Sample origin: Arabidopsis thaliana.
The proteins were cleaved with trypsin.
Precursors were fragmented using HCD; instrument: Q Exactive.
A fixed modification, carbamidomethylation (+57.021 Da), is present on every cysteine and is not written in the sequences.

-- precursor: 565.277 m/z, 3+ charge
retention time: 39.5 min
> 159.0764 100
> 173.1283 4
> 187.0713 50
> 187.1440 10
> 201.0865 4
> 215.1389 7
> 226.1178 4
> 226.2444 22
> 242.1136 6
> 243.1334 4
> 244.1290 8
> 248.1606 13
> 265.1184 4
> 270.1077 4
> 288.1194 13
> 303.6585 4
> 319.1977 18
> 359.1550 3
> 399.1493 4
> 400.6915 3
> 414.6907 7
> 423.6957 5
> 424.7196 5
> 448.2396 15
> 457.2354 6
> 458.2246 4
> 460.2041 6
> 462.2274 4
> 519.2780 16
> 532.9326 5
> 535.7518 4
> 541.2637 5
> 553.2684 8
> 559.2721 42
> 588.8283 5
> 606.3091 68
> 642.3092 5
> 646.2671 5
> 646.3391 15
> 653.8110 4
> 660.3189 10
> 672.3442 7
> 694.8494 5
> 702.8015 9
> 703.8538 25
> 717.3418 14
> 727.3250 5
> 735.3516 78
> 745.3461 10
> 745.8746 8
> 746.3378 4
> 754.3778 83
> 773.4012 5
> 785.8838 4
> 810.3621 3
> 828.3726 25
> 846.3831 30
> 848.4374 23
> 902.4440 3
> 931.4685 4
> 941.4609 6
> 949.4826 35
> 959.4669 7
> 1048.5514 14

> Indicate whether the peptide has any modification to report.
No modifications to list.

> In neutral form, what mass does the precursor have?
M = (m/z − 1.00728) × 3 = 1692.809 Da.

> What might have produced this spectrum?
DATDDKVTIESAEATK - 99%

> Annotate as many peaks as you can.
a2 (159.0764) | b2 (187.0713) | TI-CO internal (187.1440) | AE internal (201.0865) | TI internal (215.1389) | IE internal (243.1334) | DK internal (244.1290) | y2 (248.1606) | b3-H2O (270.1077) | b3 (288.1194) | y6++ (303.6585) | y3 (319.1977) | DDK internal (359.1550) | b8-H2O++ (414.6907) | b8++ (423.6957) | y8++ (424.7196) | y4 (448.2396) | DDKV internal (458.2246) | TDDK internal (460.2041) | y5 (519.2780) | b10-H2O++ (535.7518) | precursor-H2O+++ (559.2721) | y11++ (588.8283) | y6 (606.3091) | b6 (646.2671) | y12++ (646.3391) | y13-H2O++ (694.8494) | y13++ (703.8538) | y7-H2O (717.3418) | b7-H2O (727.3250) | y7 (735.3516) | y14++ (754.3778) | b8-H2O (828.3726) | b8 (846.3831) | y8 (848.4374) | y9-H2O (931.4685) | b9-H2O (941.4609) | y9 (949.4826) | b9 (959.4669) | y10 (1048.5514)

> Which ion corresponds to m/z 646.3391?
m/z 646.3391 represents y12++, namely the last 12 residues (DKVTIESAEATK), charge 2+.

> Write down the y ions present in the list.
y2, y3, y4, y5, y6, y7, y8, y9, y10, y11, y12, y13 and y14.

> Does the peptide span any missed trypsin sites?
1, on the C-terminal side of K6.

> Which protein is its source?
Cytosolic isocitrate dehydrogenase [NADP] (CICDH, Q9SRZ6), residues 52 to 67.